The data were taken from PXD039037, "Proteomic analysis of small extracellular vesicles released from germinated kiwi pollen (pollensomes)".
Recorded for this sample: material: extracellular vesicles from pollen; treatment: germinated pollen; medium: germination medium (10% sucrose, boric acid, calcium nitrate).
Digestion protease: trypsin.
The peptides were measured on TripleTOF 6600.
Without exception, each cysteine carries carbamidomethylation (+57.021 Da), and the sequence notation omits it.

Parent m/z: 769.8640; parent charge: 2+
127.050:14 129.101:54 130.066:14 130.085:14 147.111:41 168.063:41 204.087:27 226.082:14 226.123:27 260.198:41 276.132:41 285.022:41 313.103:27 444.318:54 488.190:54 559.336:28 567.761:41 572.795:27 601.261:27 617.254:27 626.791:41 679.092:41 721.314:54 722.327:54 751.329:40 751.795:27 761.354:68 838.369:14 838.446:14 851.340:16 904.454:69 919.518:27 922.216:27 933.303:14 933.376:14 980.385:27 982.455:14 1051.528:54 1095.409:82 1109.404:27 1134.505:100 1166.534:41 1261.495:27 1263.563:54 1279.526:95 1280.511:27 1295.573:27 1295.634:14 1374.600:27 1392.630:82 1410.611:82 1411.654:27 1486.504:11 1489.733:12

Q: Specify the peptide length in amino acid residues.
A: 13 amino acid residues.

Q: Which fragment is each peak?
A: 147.111 [y1 +K], 260.198 [y2 +L], 444.318 [y4 +LA], 559.336 [y5 +D], 904.454 [y8 +SEE], 1051.528 [y9 +F], 1410.611 [y12 +DED], 488.190 [b4], 851.340 [b7 +FSE], 980.385 [b8 +E], 1095.409 [b9 +D], 1279.526 [b11 +LA], 1392.630 [b12 +L], 129.101 [y1-H2O], 130.085 [y1-NH3], 226.123 [b2-H2O], 617.254 [b5-H2O], 1374.600 [b12-H2O], 761.354 [prec-NH3++]

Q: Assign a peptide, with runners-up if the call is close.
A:
1. KDEDFSEEDLALK	99%

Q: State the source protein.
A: 26S proteasome non-ATPase regulatory subunit 2 homolog (CEY00_Acc18950, A0A2R6QC35), residues 34 to 46.

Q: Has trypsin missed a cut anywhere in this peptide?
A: 1: after K1.

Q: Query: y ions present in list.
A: y1, y2, y4, y5, y8, y9 and y12.

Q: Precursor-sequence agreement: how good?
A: Theory gives m/z 769.8647; the error is then -0.9 ppm.